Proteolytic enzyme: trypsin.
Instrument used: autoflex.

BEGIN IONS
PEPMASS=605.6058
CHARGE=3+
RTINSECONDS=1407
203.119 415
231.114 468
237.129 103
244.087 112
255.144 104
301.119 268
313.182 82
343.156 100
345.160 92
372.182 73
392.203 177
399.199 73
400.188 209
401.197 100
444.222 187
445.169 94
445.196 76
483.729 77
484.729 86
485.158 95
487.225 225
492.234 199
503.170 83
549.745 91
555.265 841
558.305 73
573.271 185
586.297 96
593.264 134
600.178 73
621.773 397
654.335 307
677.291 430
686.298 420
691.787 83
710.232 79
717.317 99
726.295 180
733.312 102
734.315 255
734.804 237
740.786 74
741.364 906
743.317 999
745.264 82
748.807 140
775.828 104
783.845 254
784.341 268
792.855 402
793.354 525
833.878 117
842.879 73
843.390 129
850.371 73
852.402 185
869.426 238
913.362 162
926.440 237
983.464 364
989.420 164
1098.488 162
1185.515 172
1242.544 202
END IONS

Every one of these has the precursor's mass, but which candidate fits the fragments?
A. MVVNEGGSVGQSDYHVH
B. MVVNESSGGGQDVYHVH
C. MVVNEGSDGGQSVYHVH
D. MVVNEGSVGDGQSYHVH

Select C (MVVNEGSDGGQSVYHVH). The number of matched b and y ions is 13 for A, 12 for B, 22 for C and 16 for D.

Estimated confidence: 99%
Fragment ions:
a_2: 203.119
b_2: 231.114
y_2: 255.144
VVN internal: 313.182
GQSV internal: 372.182
y_3: 392.203
b_4: 444.222
y_9-NH3(2+): 483.729
SVYH internal: 487.225
y_9(2+): 492.234
y_10(2+): 549.745
y_4: 555.265
b_5: 573.271
y_11(2+): 593.264
y_12(2+): 621.773
y_5: 654.335
y_13-H2O(2+): 677.291
y_13(2+): 686.298
b_7: 717.317
y_14-H2O(2+): 734.315
y_14-NH3(2+): 734.804
y_6: 741.364
y_14(2+): 743.317
y_15-H2O(2+): 783.845
y_15-NH3(2+): 784.341
y_15(2+): 792.855
y_15(2+) 13C: 793.354
y_16-NH3(2+): 833.878
y_7-NH3: 852.402
y_7: 869.426
y_8: 926.440
y_9: 983.464
y_10: 1098.488
y_11: 1185.515
y_12: 1242.544